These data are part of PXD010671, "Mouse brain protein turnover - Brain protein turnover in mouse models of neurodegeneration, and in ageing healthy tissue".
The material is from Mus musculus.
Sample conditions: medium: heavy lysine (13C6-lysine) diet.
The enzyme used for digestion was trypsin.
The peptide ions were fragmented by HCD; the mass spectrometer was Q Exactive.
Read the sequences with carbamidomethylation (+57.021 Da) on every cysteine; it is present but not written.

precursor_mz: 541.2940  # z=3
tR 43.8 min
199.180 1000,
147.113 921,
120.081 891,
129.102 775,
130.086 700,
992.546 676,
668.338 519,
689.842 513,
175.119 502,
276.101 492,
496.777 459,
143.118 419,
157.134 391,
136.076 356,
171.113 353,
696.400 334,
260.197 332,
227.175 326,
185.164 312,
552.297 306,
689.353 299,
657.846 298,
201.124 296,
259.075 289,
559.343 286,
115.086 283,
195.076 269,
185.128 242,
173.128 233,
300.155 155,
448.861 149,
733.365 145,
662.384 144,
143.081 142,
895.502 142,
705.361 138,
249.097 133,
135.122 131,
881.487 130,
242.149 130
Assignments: y1 +K = 147.113 | y2 +I = 260.197 | y5 +GEI = 559.343 | y6 +H = 696.400 | y8 +AQ = 895.502 | y9 +P = 992.546 | y9 2+ = 496.777 | b2 +LL = 227.175 | y1-H2O = 129.102 | y1-NH3 = 130.086 | y10-NH3 2+ = 552.297 | y12-H2O 2+ = 689.353 | y12-NH3 2+ = 689.842 | a2 = 199.180 | int. LQ = 242.149 | int. QM[+15.9949] = 276.101 | int. GEI = 300.155
Hits:
1. LLQM[+15.9949]QPAQHGEIIK, probability 0.99
Mods: oxidation on M4
Formula: C71H120N20O21S
Precursor mass error: -3.4 ppm
Matched intensity: 54%
Bonds covered: 7 of 13
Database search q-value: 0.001
Taxon: Mus musculus
Measured neutral mass: 1620.860 Da